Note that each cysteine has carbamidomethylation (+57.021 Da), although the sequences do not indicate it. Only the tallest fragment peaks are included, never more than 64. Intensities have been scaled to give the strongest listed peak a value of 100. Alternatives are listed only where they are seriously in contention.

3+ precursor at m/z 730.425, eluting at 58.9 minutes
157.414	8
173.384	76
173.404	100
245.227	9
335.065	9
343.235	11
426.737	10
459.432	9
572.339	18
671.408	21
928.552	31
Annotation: y(3) (343.235); y(6) (572.339); y(7) (671.408); y(10) (928.552)
Plausible peptides:
- VGIYPGYVLSIVGSIVTGAPVK: weak, 60%
Measured neutral mass: 2188.253 Da

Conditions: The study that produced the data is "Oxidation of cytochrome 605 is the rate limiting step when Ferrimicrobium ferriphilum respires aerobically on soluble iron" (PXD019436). Source organism: Ferrimicrobium acidiphilum DSM 19497. Sample details: run type: fraction series; strain: DSM 19497; material: cells; fraction: basic reverse phase fraction 03. Digest: trypsin. Data were collected with HCD fragmentation on Orbitrap Fusion.